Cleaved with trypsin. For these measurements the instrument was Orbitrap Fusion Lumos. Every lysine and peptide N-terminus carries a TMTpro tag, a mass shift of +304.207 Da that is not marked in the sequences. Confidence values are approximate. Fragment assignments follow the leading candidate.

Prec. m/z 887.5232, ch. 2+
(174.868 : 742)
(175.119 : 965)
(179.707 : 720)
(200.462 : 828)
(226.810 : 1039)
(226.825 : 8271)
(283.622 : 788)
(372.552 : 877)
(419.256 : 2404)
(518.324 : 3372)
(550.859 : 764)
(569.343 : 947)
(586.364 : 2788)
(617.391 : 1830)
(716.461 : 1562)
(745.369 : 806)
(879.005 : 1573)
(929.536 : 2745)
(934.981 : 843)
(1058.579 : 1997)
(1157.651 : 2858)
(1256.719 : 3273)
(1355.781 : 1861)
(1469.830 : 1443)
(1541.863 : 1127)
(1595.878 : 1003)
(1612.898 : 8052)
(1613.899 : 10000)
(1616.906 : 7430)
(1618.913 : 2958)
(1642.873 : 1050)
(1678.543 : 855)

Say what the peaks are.
- 175.119: y1 +R
- 586.364: y5
- 929.536: y8 +TLE
- 1058.579: y9 +E
- 1157.651: y10 +V
- 1256.719: y11 +V
- 1355.781: y12 +V
- 419.256: b1 +N
- 518.324: b2 +V
- 617.391: b3 +V
- 716.461: b4 +V
- 569.343: y5-17
- 1469.830: b11-17
- 879.005: p-17^2+

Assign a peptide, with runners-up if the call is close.
1. NVVVETLEQLGIR: high, 99%

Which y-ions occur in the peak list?
y1, y5, y8, y9, y10, y11 and y12.

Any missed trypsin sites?
No, none.